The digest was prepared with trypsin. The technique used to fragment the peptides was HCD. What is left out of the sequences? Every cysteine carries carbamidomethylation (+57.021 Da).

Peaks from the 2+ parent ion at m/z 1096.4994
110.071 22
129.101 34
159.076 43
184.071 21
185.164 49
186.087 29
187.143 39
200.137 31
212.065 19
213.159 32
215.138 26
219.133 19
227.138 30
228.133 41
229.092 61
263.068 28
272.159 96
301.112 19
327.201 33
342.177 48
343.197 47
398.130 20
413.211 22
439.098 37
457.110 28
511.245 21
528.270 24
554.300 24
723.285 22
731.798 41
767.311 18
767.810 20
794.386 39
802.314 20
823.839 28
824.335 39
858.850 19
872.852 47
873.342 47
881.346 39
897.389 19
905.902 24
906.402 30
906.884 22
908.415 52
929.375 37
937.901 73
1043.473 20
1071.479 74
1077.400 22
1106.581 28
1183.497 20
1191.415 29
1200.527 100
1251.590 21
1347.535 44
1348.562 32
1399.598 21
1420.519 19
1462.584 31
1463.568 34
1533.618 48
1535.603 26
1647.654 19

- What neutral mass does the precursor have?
  The neutral mass is 2190.984 Da, from (m/z − 1.00728) × 2.

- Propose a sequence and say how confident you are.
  {"SAIANAEHNYEM(ox)DANNLVIS": "99%"}

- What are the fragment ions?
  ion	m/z
y2	219.13
b2	159.08
b3	272.16
b4	343.20
b6	528.27
b8	794.39
b9	908.42
b10	1071.48
b11	1200.53
b12	1347.54
b13	1462.58
b13^2+	731.80
b14	1533.62
b14^2+	767.31
b15	1647.65
b15^2+	824.34
b16^2+	881.35
b17^2+	937.90
y14-18^2+	823.84
b6-17	511.25
b11-17	1183.50
b13-17^2+	723.29
b16-17^2+	872.85
b17-17^2+	929.38
int. LV-28	185.16
int. AN	186.09
int. NL-28	200.14
int. LV	213.16
int. NL	228.13
int. NN	229.09
int. M(ox)D	263.07
int. DAN	301.11
int. NLV	327.20
int. NNL	342.18
int. ANNL	413.21
immonium H	110.07
b14^2+ isotope	767.81

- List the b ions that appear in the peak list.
  b2, b3, b4, b6, b8, b9, b10, b11, b12, b13, b14, b15, b16 and b17.

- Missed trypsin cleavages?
  There are none.

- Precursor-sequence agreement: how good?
  Theoretical m/z = 1096.4999, thus error = -0.4 ppm.